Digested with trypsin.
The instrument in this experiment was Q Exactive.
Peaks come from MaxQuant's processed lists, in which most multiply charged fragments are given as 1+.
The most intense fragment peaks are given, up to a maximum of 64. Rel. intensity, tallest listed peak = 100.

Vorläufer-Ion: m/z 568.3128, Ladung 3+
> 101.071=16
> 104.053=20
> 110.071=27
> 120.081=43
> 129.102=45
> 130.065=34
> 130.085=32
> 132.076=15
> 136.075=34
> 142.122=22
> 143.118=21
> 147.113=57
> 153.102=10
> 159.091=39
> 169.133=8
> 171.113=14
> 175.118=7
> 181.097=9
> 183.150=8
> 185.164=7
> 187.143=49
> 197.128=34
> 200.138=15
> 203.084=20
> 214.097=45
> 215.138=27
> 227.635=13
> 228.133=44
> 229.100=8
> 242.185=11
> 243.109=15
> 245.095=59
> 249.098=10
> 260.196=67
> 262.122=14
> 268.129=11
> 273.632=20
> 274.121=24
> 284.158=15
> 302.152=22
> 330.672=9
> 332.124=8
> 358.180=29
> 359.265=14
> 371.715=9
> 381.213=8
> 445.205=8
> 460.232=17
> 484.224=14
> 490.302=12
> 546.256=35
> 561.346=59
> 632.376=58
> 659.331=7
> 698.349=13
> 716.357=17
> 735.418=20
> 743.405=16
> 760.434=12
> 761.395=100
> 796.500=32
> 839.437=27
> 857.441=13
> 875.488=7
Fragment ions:
101.071  immonium Q
104.053  immonium M
129.102  y1-H2O
130.085  y1-NH3
147.113  y1
187.143  a2
197.128  b2-H2O
215.138  b2
242.185  y2-H2O
260.196  y2
274.121  internal-AAM
284.158  b3-H2O
302.152  internal-AMV
332.124  internal-SPM[+15.9949]
358.180  internal-PM[+15.9949]L
359.265  y3
381.213  b4-H2O
490.302  y4
546.256  b5
561.346  y5
632.376  y6
659.331  b6
698.349  b7-H2O
716.357  b7
743.405  y7-NH3
760.434  y7
857.441  y8-NH3
Peptide candidates: {"ITSPM[+15.9949]LGLNQAAMVLK": "99%"}
Formula: C74H131N19O22S2; Intensity explained: 47%; Bonds covered: 11 of 15; Observed mass: 1701.917 Da